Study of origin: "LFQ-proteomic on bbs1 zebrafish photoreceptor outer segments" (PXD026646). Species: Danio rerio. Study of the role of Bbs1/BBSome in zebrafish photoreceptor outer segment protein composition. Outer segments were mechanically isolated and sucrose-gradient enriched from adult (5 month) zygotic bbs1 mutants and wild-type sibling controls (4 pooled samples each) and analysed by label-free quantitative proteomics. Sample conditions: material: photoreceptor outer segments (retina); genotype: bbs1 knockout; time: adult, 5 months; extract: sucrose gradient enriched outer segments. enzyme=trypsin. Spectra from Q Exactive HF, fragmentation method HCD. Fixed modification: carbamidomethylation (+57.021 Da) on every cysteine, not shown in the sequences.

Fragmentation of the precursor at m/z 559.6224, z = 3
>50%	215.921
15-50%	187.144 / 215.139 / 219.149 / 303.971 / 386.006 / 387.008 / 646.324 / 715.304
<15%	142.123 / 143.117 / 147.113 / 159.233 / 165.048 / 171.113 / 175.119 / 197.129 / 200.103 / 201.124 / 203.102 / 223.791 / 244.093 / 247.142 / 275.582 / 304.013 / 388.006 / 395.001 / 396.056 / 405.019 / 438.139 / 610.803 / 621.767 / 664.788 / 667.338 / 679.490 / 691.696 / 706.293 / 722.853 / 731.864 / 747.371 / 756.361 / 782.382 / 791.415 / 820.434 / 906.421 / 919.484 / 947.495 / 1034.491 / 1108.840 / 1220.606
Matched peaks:
mz,ion
147.113,y1
791.415,y6
906.421,y7
1034.491,y8
1220.606,y10
610.803,y10^2
667.338,y11^2
731.864,y12^2
782.382,y13^2
215.139,b2
722.853,y12-H2O^2
197.129,b2-H2O
187.144,a2
Candidate sequences:
1. LTELSVQDEEVMRK 0.99
Modifications: none
Intensity explained: 23%
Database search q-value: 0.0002
Protein's organism: Danio rerio
Observed mass: 1675.845 Da